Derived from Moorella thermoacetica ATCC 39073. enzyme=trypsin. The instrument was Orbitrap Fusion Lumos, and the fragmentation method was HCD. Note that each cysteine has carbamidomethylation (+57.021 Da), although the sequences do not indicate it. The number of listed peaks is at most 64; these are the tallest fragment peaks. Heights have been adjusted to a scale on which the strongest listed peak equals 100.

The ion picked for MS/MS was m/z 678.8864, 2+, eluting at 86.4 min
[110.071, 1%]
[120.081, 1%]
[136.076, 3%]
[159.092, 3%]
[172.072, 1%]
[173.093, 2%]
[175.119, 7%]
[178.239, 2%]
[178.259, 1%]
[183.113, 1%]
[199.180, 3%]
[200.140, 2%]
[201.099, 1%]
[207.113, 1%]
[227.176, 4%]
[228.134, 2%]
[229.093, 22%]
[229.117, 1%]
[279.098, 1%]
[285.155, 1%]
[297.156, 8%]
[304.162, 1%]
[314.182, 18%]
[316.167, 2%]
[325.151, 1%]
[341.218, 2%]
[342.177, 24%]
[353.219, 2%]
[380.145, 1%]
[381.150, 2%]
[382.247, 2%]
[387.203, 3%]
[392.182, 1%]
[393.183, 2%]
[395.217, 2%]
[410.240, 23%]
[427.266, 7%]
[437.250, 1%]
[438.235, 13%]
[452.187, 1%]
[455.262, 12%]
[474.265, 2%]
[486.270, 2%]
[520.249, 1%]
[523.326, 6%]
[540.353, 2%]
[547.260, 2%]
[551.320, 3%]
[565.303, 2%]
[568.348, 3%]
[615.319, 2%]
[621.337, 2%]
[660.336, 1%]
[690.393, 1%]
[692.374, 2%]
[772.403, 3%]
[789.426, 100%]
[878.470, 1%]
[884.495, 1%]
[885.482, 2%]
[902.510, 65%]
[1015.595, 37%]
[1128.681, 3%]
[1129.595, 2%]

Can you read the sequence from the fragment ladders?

From precursor m/z 678.8864 and charge 2+, the neutral mass comes to 1355.758 Da.

The y ions, taken from the C-terminus, build up from water plus a proton (19.018):
y1 175.119: +156.101 = R
y2 304.162: +129.043 = E
y4 474.265: +170.103 = a gap that may be A + V, or G + L/I (this step gives no order)
y5 621.337: +147.072 = F
y6 692.374: +71.037 = A
y7 789.426: +97.052 = P
y8 902.510: +113.084 = L/I
y9 1015.595: +113.085 = L/I
y10 1128.681: +113.086 = L/I
Intact peptide (MH+) less the final y ion: 228.08 = a gap that may be M + P, or N + N (this step gives no order)

b ladder as read from the N-terminus, with a proton (1.007) as the base:
b(n) 229.093: +228.086 = a gap that may be M + P, or N + N (this step gives no order)
b(n) 342.177: +113.084 = L/I
b(n) 455.262: +113.085 = L/I
b(n) 568.348: +113.086 = L/I

From these steps alone: [gap 228.086]LLLPAF[gap 170.103]ER. Leu and Ile weigh the same, so both are written L.

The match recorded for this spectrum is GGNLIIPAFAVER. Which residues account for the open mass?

- GGN: calculated 228.086, observed 228.086
- AV: calculated 170.106, observed 170.103
Total: 1355.756 Da calculated, 1355.758 Da from the precursor.

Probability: 99%
Annotated peaks:
y1	175.119
y2	304.162
y4	474.265
y5	621.337
y6	692.374
y7	789.426
y7^2	395.217
y8	902.510
y9	1015.595
y10	1128.681
b3	229.093
b4	342.177
b5	455.262
b6	568.348
y7-NH3	772.403
y8-H2O	884.495
y8-NH3	885.482
b4-NH3	325.151
b5-H2O	437.250
b5-NH3	438.235
b6-NH3	551.320
a3	201.099
a4	314.182
a5	427.266
a6	540.353
int GN	172.072
int LI-CO	199.180
int NL-CO	200.140
int LI	227.176
int NL	228.134
int VE	229.117
int GNL	285.155
int PAF	316.167
int NLI	341.218
int PAFA	387.203
int PAFAV	486.270
immonium F	120.081